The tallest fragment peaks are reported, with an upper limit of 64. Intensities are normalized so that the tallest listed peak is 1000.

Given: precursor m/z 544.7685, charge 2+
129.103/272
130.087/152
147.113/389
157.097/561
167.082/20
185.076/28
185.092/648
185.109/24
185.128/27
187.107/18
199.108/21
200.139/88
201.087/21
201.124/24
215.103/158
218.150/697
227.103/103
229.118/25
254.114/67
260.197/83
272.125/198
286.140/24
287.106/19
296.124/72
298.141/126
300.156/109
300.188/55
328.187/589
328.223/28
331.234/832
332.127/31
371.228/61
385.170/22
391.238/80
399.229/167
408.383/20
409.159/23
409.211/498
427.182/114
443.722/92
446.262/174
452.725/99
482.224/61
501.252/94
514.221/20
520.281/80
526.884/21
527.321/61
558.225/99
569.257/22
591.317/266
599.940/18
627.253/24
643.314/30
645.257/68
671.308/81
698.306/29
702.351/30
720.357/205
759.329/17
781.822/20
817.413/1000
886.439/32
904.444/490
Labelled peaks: y(1) +K 147.113; y(2) +L 260.197; y(3) +M 391.238; y(4) +E 520.281; y(5) +A 591.317; y(6) +E 720.357; y(7) +P 817.413; y(7)^2 409.211; y(8) +S 904.444; y(8)^2 452.725; y(9)^2 +P 501.252; b(2) +SP 185.092; b(3) +S 272.125; b(6) +PEA 569.257; b(7) +E 698.306; y(1)-H2O 129.103; y(1)-NH3 130.087; y(6)-H2O 702.351; y(8)-H2O 886.439; y(8)-H2O^2 443.722; b(2)-H2O 167.082; b(3)-H2O 254.114; a(2) 157.097; PE-CO internal 199.108; EA internal 201.087; PE internal 227.103; PEA internal 298.141; AEM internal 332.127; SPEA internal 385.170; PEAE internal 427.182; PSPEA internal 482.224; PEAEM internal 558.225; PEAEML internal 671.308
ID: SPSPEAEMLK
Estimated probability: 99%
Also possible: none found
Modifications: none
Molecular formula: C46H77N11O17S
Monoisotopic mass: 1087.5220 Da
Mass error: +0.4 ppm
Protein: Indolethylamine N-methyltransferase (INMT, O95050)
Location: 30-39
Taxon: Homo sapiens
Neutral mass: 1087.522 Da
Order not fixed by the main ion series: none

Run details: The biological source of the sample is Homo sapiens. Dissociation method: HCD.